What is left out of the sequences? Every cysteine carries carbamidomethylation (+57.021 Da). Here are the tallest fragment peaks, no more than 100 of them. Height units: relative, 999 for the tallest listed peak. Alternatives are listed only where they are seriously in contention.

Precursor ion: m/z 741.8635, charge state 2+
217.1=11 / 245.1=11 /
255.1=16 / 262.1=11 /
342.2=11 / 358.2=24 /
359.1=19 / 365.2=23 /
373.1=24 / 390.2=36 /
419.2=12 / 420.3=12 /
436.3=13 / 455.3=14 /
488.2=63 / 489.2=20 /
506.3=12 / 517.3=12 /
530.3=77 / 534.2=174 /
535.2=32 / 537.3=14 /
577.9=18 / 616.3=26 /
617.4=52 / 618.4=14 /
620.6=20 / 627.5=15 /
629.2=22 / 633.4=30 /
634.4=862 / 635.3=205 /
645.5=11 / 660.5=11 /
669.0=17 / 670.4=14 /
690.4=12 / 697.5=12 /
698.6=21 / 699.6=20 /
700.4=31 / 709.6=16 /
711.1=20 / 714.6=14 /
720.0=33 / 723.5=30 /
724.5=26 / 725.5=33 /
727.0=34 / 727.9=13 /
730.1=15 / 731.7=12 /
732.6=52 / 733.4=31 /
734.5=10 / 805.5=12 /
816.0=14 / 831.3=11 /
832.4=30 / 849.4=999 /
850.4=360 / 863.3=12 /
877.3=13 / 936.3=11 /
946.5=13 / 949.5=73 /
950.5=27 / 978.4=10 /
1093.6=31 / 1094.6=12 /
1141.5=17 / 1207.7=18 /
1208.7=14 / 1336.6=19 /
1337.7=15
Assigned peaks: 373.1 -> y3-NH3+, 390.2 -> y3+, 534.2 -> b4+, 535.2 -> b4+ M+1, 617.4 -> y5-NH3+, 618.4 -> y5-NH3+ M+1, 633.4 -> b5+, 634.4 -> y5+, 635.3 -> y5+ M+1, 849.4 -> b7+, 850.4 -> y7+, 949.5 -> y8+, 950.5 -> y8+ M+1, 1093.6 -> b9+, 1094.6 -> b9+ M+1
Proposed peptide: RYVDVTDPFNEK
Assignment confidence: 99%
PTMs: none
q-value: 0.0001
Source protein: Uncharacterized protein (30M24.380, Q586P5)
Protein positions: 964-975
Neutral mass: 1481.712 Da
Order taken from the database: R1-D4, T6-D7, P8-F9, N10-K12

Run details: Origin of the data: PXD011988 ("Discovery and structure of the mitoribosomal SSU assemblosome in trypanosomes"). The sample analysed here came from Trypanosoma brucei brucei TREU927. Sample details: strain: TREU927; material: affinity-purified mitoribosomal small subunit assembly intermediate. Digestion protease: trypsin. The measurements were made on LTQ Orbitrap Elite. Fragments were measured at unit resolution, so match them within 0.5 m/z.